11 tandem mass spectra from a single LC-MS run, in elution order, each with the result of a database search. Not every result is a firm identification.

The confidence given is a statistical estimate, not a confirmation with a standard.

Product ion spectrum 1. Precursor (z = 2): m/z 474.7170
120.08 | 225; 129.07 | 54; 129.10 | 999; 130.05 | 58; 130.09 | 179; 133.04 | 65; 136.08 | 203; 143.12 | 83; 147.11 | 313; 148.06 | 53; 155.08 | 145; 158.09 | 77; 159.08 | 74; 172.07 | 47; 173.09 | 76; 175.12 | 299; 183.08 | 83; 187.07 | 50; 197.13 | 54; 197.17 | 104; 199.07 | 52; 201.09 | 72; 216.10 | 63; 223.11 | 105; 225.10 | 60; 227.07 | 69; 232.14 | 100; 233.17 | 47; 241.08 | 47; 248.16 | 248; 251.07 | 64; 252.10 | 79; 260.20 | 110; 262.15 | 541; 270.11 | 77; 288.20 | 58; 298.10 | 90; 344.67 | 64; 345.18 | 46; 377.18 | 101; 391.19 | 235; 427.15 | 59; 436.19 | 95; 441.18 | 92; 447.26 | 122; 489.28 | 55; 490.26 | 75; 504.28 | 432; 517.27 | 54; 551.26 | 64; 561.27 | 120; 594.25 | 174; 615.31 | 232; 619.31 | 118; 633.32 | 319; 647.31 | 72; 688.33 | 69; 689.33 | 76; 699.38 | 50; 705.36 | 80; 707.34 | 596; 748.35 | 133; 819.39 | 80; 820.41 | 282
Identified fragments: 175.12 y1+; 262.15 y2+; 391.19 y3+; 504.28 y4+; 633.32 y5+; 819.39 y7+; 158.09 y1-NH3+; 615.31 y5-H2O+; 227.07 b2-H2O+; 298.10 b3-H2O+; 427.15 b4-H2O+
Hits:
1. EN[Deamidated]AELESR, good, 90%
2. EAN[Deamidated]ELESR, speculative, 5%
These differ by one swap of neighbours.
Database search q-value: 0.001

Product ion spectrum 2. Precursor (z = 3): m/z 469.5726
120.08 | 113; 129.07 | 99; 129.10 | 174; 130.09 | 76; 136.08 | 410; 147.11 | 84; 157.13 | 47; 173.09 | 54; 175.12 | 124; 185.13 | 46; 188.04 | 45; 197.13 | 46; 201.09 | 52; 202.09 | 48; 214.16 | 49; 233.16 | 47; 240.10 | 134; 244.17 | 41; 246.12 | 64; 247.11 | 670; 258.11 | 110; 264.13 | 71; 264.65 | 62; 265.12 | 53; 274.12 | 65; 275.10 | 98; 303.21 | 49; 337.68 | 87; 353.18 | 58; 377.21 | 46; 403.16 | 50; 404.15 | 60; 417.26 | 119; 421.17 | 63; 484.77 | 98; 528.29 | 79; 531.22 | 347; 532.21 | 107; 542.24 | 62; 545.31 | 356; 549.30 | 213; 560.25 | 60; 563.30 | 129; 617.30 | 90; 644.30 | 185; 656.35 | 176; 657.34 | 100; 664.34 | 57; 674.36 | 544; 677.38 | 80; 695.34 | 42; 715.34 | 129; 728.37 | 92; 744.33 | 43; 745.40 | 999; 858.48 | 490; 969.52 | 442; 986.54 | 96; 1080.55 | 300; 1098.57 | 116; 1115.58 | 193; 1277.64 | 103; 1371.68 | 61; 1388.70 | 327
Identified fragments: 147.11 y1+; 545.31 y4+; 674.36 y5+; 337.68 y5++; 745.40 y6+; 858.48 y7+; 986.54 y8+; 1115.58 y9+; 421.17 b3+; 129.10 y1-H2O+; 130.09 y1-NH3+; 528.29 y4-NH3+; 264.65 y4-NH3++; 656.35 y5-H2O+; 728.37 y6-NH3+; 969.52 y8-NH3+; 484.77 y8-H2O++; 274.12 b2-H2O+; 275.10 b2-NH3+; 403.16 b3-H2O+; 404.15 b3-NH3+; 531.22 b4-H2O+; 532.21 b4-NH3+; 644.30 b5-H2O+; 715.34 b6-H2O+; 264.13 a2+; 157.13 LA-CO internal; 173.09 AE-CO internal; 185.13 LA internal; 201.09 AE internal; 240.10 EQ-H2O internal; 258.11 EQ internal; 136.08 imm Y
Hits:
1. QYEQLAEQNRK, firm, 99%
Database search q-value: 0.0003

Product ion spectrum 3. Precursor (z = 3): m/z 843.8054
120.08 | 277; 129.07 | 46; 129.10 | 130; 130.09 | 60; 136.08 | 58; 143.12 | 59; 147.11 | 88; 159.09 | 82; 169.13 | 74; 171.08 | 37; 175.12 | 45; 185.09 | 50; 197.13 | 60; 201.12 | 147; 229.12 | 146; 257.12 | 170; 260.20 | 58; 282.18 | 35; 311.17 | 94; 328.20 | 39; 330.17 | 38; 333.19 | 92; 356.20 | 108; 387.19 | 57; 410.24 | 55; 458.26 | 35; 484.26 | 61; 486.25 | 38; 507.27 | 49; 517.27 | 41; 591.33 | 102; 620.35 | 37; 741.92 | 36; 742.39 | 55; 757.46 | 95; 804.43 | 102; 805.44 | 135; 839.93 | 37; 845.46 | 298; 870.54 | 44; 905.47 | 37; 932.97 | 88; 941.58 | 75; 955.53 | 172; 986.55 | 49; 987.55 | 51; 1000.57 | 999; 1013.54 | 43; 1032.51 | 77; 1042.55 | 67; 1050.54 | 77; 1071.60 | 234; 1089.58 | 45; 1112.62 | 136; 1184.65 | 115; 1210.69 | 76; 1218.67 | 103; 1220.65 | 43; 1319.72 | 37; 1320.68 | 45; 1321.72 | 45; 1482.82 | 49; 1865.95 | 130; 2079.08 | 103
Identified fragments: no assignments
Hits: unassigned

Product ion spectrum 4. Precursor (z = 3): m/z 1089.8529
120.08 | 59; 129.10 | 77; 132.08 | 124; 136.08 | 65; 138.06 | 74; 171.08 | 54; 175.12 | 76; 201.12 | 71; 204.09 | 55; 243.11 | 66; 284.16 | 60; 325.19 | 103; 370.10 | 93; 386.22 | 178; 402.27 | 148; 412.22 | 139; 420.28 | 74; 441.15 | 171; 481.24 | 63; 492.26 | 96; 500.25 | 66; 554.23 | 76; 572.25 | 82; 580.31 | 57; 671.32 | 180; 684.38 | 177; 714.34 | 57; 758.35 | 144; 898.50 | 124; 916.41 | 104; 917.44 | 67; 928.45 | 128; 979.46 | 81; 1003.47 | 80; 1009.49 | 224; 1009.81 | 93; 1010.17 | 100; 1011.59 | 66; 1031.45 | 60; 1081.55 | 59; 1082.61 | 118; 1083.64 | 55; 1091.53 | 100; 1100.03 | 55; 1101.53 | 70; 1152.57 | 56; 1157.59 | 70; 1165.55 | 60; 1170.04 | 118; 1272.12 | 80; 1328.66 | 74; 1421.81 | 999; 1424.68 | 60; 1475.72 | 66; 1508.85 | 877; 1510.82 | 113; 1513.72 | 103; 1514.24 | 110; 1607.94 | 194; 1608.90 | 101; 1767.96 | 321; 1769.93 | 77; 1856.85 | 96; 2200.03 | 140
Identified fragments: 175.12 y1+; 492.26 y4+; 916.41 y8+; 1031.45 y9+; 1856.85 y17+; 979.46 y18++; 2200.03 y20+; 1272.12 y23++; 1328.66 y24++; 243.11 b2+; 1091.53 y20-H2O++
Hits:
1. NQPGNTLTEILETPATAQ[Deamidated]QEVDHATDMVSR, speculative, 30%
2. NQPGNTLTEILETPATAQQ[Deamidated]EVDHATDMVSR, speculative, 30%
3. NQPGN[Deamidated]TLTEILETPATAQQEVDHATDMVSR, speculative, 10%
These differ only in where the modification sits.

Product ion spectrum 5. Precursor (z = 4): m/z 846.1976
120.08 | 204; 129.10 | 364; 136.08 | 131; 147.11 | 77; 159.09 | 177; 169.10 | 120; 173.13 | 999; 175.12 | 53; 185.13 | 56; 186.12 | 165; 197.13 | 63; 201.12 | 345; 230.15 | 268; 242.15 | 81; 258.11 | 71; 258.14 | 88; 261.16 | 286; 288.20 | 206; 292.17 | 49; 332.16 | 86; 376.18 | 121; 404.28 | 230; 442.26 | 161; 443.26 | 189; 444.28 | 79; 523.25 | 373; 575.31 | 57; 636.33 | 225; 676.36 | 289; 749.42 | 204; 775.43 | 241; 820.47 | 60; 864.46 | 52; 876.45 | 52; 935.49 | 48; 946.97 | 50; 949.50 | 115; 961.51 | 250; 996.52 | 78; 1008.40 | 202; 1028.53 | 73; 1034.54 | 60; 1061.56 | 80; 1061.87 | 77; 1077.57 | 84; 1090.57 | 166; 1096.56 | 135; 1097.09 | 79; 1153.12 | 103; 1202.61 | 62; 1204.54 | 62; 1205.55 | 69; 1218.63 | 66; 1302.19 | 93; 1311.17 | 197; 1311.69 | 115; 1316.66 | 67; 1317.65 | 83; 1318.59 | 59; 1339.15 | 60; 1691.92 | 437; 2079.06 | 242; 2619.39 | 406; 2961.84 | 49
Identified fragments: 147.11 y1+; 261.16 y2+; 376.18 y3+; 523.25 y4+; 636.33 y5+; 749.42 y6+; 820.47 y7+; 949.50 y8+; 1077.57 y9+; 2619.39 y22+; 258.14 b2+; 1202.61 b10+; 2079.06 b17+; 1096.56 b18++; 1153.12 b19++; 129.10 y1-H2O+; 230.15 a2+; 120.08 imm F; 136.08 imm Y
Hits:
1. [Carbamidomethyl]-SIVDYKPNLDLLEQQHQLIQEALIFDNK, tentative, 40%
2. SIVDYK[Carbamidomethyl]PNLDLLEQQHQLIQEALIFDNK, speculative, 25%
These differ only in where the modification sits.

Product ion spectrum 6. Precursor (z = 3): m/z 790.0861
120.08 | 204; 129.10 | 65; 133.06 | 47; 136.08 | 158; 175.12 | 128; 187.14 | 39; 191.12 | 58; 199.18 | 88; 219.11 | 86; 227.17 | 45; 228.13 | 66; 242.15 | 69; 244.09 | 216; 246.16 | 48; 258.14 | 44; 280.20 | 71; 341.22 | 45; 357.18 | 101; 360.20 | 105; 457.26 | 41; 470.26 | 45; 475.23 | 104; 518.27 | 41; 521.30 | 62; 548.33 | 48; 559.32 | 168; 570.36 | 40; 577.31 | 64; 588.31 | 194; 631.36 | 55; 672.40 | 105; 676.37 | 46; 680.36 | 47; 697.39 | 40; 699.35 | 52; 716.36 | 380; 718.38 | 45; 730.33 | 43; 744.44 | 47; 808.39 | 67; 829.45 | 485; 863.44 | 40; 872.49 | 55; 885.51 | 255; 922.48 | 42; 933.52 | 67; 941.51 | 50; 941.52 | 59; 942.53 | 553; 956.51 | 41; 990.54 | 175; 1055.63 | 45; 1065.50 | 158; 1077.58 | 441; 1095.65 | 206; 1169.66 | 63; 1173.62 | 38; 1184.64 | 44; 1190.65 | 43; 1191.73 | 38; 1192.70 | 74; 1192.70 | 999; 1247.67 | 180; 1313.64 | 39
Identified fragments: 175.12 y1+; 246.16 y2+; 360.20 y3+; 475.23 y4+; 588.31 y5+; 716.36 y6+; 829.45 y7+; 942.53 y8+; 1055.63 y9+; 1169.66 y10+; 244.09 b2+; 357.18 b3+; 470.26 b4+; 697.39 b6+; 1313.64 b12+; 699.35 y6-NH3+; 680.36 b6-NH3+; 341.22 ILN internal
Hits:
1. NQ[Deamidated]ILNLTTDNANILLQIDNAR, tentative, 50%
2. N[Deamidated]QILNLTTDNANILLQIDNAR, tentative, 50%
These differ only in where the modification sits.

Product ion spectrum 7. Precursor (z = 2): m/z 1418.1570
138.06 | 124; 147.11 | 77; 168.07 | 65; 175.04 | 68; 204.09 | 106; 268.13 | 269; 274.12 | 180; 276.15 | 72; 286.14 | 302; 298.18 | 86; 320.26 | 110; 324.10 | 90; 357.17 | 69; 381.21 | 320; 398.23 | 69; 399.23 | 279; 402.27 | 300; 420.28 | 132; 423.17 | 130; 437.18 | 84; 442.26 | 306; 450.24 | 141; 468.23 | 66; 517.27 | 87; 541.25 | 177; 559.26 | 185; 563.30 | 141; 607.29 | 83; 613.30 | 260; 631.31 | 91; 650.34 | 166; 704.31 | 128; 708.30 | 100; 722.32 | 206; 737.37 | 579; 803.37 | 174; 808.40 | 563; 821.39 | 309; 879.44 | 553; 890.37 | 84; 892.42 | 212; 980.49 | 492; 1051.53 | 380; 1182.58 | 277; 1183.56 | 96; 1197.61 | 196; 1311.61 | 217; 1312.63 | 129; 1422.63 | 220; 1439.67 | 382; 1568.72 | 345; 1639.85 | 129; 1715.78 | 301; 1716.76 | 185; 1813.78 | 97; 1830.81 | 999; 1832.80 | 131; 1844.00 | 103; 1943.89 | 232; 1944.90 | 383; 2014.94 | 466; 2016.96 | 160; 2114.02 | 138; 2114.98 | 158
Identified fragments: 147.11 y1+; 276.15 y2+; 563.30 y5+; 650.34 y6+; 737.37 y7+; 808.40 y8+; 879.44 y9+; 980.49 y10+; 1051.53 y11+; 1182.58 y12+; 1311.61 y13+; 1439.67 y14+; 1568.72 y15+; 1715.78 y16+; 1830.81 y17+; 1943.89 y18+; 2014.94 y19+; 2114.02 y20+; 286.14 b2+; 399.23 b3+; 559.26 b4+; 722.32 b5+; 821.39 b6+; 892.42 b7+; 1422.63 y14-NH3+; 1813.78 y17-NH3+; 268.13 b2-H2O+; 381.21 b3-H2O+; 541.25 b4-H2O+; 704.31 b5-H2O+; 803.37 b6-H2O+; 274.12 LC[Carbamidomethyl] internal; 423.17 C[Carbamidomethyl]YV internal; 1944.90 y18+ 13C
Hits:
1. EK[Formyl]LC[Carbamidomethyl]YVALDFEQEMATAASSSSLEK, good, 90%

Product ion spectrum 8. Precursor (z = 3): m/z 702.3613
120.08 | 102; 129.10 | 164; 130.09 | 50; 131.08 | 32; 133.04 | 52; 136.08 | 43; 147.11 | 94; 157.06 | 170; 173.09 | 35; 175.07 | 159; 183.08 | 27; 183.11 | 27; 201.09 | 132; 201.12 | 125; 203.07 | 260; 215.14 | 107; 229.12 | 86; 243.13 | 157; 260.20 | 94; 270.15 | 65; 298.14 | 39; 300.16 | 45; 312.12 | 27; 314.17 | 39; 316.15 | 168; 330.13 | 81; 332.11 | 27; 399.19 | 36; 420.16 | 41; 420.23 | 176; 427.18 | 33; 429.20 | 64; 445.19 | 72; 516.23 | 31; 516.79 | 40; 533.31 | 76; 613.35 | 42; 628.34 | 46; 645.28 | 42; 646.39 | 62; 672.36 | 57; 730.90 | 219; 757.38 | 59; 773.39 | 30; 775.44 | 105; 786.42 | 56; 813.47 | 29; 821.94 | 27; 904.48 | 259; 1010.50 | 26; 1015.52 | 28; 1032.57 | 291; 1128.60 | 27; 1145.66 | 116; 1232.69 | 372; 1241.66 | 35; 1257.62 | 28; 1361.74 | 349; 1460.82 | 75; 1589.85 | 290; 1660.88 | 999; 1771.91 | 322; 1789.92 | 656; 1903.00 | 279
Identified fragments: 147.11 y1+; 260.20 y2+; 420.23 y3+; 533.31 y4+; 646.39 y5+; 775.44 y6+; 904.48 y7+; 1032.57 y8+; 516.79 y8++; 1145.66 y9+; 1232.69 y10+; 1361.74 y11+; 1460.82 y12+; 730.90 y12++; 1589.85 y13+; 1660.88 y14+; 1789.92 y15+; 1903.00 y16+; 203.07 b2+; 316.15 b3+; 445.19 b4+; 516.23 b5+; 645.28 b6+; 129.10 y1-H2O+; 130.09 y1-NH3+; 672.36 y11-H2O++; 786.42 y13-H2O++; 821.94 y14-H2O++; 1771.91 y15-H2O+; 298.14 b3-H2O+; 427.18 b4-H2O+; 175.07 a2+; 173.09 EA-CO internal; 183.08 EA-H2O internal; 183.11 SL-H2O internal; 201.09 EA internal; 201.12 SL internal; 215.14 LE-CO internal; 229.12 DL internal; 243.13 LE internal; 300.16 AQ[Deamidated]V internal; 312.12 EAQ[Deamidated]-H2O internal; 314.17 LEA internal; 330.13 EAQ[Deamidated] internal; 429.20 DLEA internal; 133.04 imm C(cam)
Hits:
1. SDLEAQ[Deamidated]VESLKEELLC[Carbamidomethyl]LK, tentative, 50%
2. SDLEAQ[Deamidated]VESLKEELIC[Carbamidomethyl]LK, tentative, 50%
The I/L forms fit the peaks equally well.

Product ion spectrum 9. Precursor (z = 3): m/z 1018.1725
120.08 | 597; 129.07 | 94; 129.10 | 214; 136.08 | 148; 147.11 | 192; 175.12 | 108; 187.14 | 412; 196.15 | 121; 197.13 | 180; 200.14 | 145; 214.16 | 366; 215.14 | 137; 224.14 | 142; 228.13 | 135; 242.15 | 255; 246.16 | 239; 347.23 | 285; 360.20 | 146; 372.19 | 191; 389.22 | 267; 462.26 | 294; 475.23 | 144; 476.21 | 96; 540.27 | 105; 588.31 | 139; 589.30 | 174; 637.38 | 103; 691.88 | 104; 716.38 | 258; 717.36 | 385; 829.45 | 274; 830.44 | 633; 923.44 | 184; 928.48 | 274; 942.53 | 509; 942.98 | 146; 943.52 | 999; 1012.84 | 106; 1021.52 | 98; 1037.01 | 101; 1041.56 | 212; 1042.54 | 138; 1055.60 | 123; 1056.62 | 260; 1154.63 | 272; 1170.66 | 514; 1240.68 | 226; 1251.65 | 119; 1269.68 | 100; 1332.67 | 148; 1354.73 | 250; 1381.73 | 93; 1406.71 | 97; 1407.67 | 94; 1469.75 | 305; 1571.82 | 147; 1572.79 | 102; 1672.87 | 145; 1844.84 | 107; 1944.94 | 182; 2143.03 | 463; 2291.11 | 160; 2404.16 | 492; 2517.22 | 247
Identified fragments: 147.11 y1+; 347.23 y3+; 462.26 y4+; 1021.52 y9+; 1844.84 y15+; 2143.03 y18+; 2404.16 y20+; 2517.22 y21+; 1332.67 y22++; 242.15 b2+; 389.22 b3+; 129.10 y1-H2O+; 224.14 b2-H2O+; 372.19 b3-NH3+; 214.16 a2+; 120.08 imm F; 136.08 imm Y
Hits:
1. QLFFLNFAQVWC[Carbamidomethyl]GTYRPEYAVN[Deamidated]SIK, good, 90%
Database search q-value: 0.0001

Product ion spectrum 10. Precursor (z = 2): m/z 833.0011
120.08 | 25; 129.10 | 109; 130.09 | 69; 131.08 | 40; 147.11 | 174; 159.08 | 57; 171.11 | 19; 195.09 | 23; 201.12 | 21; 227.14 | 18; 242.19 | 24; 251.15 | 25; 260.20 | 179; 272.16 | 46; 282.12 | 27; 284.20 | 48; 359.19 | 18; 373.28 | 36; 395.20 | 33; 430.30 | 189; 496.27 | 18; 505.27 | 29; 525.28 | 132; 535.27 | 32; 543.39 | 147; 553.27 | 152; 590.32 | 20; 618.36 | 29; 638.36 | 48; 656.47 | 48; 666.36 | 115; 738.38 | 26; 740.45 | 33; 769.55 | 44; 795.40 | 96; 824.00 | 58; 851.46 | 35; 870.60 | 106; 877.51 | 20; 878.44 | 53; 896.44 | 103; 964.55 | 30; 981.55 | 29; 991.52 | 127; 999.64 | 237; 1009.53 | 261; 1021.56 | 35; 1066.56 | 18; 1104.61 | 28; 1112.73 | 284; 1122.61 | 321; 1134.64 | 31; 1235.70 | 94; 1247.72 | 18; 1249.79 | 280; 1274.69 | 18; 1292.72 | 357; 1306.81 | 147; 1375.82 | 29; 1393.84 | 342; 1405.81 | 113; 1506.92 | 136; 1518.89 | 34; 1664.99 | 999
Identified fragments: no assignments
Hits: no confident match

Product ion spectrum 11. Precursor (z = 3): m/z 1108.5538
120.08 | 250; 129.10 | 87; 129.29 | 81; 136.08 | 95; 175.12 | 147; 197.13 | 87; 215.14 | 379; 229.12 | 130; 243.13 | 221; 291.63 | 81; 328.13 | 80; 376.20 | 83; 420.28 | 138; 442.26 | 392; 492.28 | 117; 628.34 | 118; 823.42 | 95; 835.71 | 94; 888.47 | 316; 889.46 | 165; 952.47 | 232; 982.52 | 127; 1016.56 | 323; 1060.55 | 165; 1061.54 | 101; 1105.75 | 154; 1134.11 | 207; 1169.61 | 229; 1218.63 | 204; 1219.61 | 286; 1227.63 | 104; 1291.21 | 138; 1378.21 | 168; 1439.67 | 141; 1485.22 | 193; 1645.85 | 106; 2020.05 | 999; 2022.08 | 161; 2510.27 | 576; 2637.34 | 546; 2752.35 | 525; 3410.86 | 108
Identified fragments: no assignments
Hits: none found

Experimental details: The sample was sourced from Homo sapiens. Conditions of this sample: material: laser-microdissected glomeruli (FFPE kidney biopsy). The digest was prepared with trypsin.